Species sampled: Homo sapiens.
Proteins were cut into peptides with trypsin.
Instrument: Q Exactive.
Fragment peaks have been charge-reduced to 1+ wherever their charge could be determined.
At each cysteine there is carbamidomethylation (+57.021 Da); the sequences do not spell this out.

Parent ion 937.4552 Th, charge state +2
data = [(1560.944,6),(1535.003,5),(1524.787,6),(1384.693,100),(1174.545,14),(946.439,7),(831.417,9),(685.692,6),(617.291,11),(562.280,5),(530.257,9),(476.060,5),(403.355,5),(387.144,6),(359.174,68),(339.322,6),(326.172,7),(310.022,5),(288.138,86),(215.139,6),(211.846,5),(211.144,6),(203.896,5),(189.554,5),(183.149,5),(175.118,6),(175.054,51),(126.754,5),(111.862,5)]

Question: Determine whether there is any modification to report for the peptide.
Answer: Yes, namely carbamylation on the N-terminus.

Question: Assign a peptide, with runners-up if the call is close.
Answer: [+43.0058]-MLAMPIDLDTLSPEER
Confidence: high

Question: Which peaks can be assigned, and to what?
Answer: 175.05 (b1), 175.12 (y1), 183.15 (int PI-CO), 211.14 (int PI), 215.14 (int TL), 288.14 (b2), 326.17 (int PID), 359.17 (b3), 530.26 (y4), 617.29 (y5), 831.42 (y7), 946.44 (y8), 1174.55 (y10), 1384.69 (y12)

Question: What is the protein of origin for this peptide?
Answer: Large ribosomal subunit protein mL55 (MRPL55, Q7Z7F7), residues 74 to 89.

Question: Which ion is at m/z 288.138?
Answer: The peak at m/z 288.138 is assigned to b2, which represents the first 2 residues (ML), charge 1+.

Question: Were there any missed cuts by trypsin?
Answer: Zero missed sites.